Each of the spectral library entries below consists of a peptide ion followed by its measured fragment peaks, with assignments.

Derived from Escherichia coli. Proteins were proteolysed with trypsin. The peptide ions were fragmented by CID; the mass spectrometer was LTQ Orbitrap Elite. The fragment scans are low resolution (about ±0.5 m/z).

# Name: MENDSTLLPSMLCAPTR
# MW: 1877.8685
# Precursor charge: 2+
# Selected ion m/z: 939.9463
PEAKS
373.2 <4> "y3"
444.1 <3> "y4"
490.0 <6> "b4"
514.2 <8>
547.1 <4> "y5"
548.3 <2>
607.1 <2>
625.2 <4>
626.2 <3>
660.1 <8> "b6-H2O or y6"
661.2 <4>
738.3 <3>
755.2 <4>
756.0 <5>
772.4 <2>
773.4 <8>
774.3 <5>
783.1 <2>
791.4 <6>
792.3 <2>
809.3 <2>
812.2 <2>
842.3 <3>
851.3 <3>
868.2 <6>
869.2 <10>
870.2 <3>
876.4 <3>
877.3 <3>
878.2 <5> "y8"
879.4 <4>
886.2 <19> "b8-H2O"
887.3 <20> "b8-NH3"
888.3 <6> "b8-NH3 iso1"
889.4 <3>
903.2 <4>
904.3 <27> "b8"
905.3 <13> "b8 iso1"
906.4 <4>
921.6 <4>
922.3 <10>
923.5 <7>
931.7 <3>
975.3 <100> "y9"
976.4 <55> "y9 iso1"
977.4 <21>
1088.5 <28> "y10 or b10"
1089.5 <11>
1090.6 <3>
1098.5 <5>
1201.4 <7>
1202.6 <10>
1203.7 <2>
1227.9 <5>
1267.6 <3>
1269.4 <2>
1302.5 <5> "y12"
1304.7 <2>
1324.4 <3>
1332.8 <2>
1350.9 <2>
1367.6 <3>
1435.6 <2> "b13"
1506.4 <2>
P(correct): 99%